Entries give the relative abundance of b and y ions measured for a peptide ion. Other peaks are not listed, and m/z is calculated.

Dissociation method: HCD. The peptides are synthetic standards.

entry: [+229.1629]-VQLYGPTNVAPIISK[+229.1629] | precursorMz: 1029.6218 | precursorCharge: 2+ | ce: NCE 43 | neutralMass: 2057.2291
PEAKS
329.239   50 (b1),
376.276   22 (y1),
457.297   100 (b2),
463.308   36 (y2),
570.381   46 (b3),
576.392   22 (y3),
689.476   3 (y4),
733.445   25 (b4),
786.529   33 (y5),
790.466   22 (b5),
857.566   12 (y6),
887.519   1 (b6),
956.634   2 (y7),
988.567   4 (b7),
1070.677   1 (y8),
1102.609   12 (b8),
1201.678   5 (b9),
1272.715   4 (b10),
1325.799   1 (y11)
END

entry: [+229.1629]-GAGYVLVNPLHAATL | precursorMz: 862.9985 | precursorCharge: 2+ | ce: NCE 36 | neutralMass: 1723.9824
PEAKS
233.150   4 (y2),
287.192   5 (b1),
358.229   8 (b2),
415.250   9 (b3),
512.283   22 (y5),
578.314   40 (b4),
675.890   30 (b11^2+),
677.382   94 (b5),
711.409   22 (b12^2+),
722.420   5 (y7),
746.927   8 (b13^2+),
790.466   100 (b6),
797.451   2 (b14^2+),
836.462   2 (y8),
889.534   56 (b7),
1003.577   98 (b8),
1100.630   9 (b9),
1213.714   33 (b10)
END

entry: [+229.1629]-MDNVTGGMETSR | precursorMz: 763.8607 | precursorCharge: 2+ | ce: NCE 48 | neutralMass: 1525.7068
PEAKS
175.119   72 (y1),
262.151   22 (y2),
361.211   32 (b1),
363.199   32 (y3),
476.238   100 (b2),
492.241   6 (y4),
590.281   91 (b3),
623.282   3 (y5),
680.303   5 (y6),
689.349   29 (b4),
737.325   10 (y7),
790.397   7 (b5),
838.372   9 (y8),
847.418   11 (b6),
904.440   32 (b7),
937.441   7 (y9),
1035.480   4 (b8),
1051.484   15 (y10)
END

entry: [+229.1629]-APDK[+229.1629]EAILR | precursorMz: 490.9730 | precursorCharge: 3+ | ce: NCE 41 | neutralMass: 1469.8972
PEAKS
175.119   100 (y1),
288.203   6 (y2),
301.207   46 (b1),
401.287   3 (y3),
435.776   22 (b4^2+),
472.324   23 (y4),
479.816   31 (y6^2+),
500.297   73 (b5^2+),
513.287   33 (b3),
535.816   83 (b6^2+),
537.329   5 (y7^2+),
585.856   45 (y8^2+),
592.358   27 (b7^2+),
601.367   6 (y5),
999.588   5 (b5),
1170.704   3 (y8)
END

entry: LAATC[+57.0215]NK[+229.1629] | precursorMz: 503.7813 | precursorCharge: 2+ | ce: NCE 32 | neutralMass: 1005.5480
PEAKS
185.128   82 (b2),
256.166   26 (b3),
376.202   28 (y4^2+),
376.276   57 (y1),
411.721   27 (y5^2+),
490.319   94 (y2),
650.349   100 (y3),
751.397   60 (y4),
822.434   41 (y5)
END

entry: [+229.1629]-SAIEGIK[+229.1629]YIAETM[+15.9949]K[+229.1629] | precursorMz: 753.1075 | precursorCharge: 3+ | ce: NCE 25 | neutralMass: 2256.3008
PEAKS
317.202   3 (b1),
376.276   5 (y1),
388.239   2 (b2),
501.323   3 (b3),
523.311   2 (y2),
579.368   8 (b7^2+),
624.359   6 (y3),
630.366   6 (b4),
660.900   8 (b8^2+),
687.387   1 (b5),
717.442   23 (b9^2+),
729.426   7 (y8^2+),
752.961   100 (b10^2+),
800.472   2 (b6),
814.478   7 (y10^2+),
817.482   11 (b11^2+),
824.439   9 (y5),
868.006   3 (b12^2+),
879.000   4 (y11^2+),
935.542   2 (y12^2+),
937.523   3 (y6),
941.523   3 (b13^2+),
971.060   2 (y13^2+),
1100.586   3 (y7)
END

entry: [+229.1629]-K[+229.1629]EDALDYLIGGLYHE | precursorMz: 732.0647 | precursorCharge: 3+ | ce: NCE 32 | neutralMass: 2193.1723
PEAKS
148.060   1 (y1),
285.119   100 (y2),
358.739   5 (b2^2+),
416.252   53 (b3^2+),
448.183   22 (y3),
451.771   7 (b4^2+),
508.313   9 (b5^2+),
561.267   2 (y4),
565.827   77 (b6^2+),
618.288   4 (y5),
647.358   65 (b7^2+),
675.310   17 (y6),
703.900   91 (b8^2+),
760.442   37 (b9^2+),
788.394   10 (y7),
788.953   22 (b10^2+),
817.464   76 (b11^2+),
831.498   4 (b3),
874.006   31 (b12^2+),
901.478   3 (y8),
955.537   10 (b13^2+),
1015.619   2 (b5),
1064.541   5 (y9),
1130.646   3 (b6),
1179.568   1 (y10),
1293.709   2 (b7),
1363.689   3 (y12),
1406.793   2 (b8)
END

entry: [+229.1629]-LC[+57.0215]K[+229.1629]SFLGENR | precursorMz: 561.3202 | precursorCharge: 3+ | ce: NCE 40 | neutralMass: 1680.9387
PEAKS
175.119   100 (y1),
289.162   93 (y2),
343.254   50 (b1),
430.775   15 (b3^2+),
474.291   37 (b4^2+),
475.226   23 (y4),
503.285   9 (b2),
547.825   59 (b5^2+),
588.310   24 (y5),
604.367   37 (b6^2+),
632.878   40 (b7^2+),
670.353   29 (y9^2+),
697.399   28 (b8^2+),
735.378   19 (y6),
754.421   31 (b9^2+),
822.410   22 (y7)
END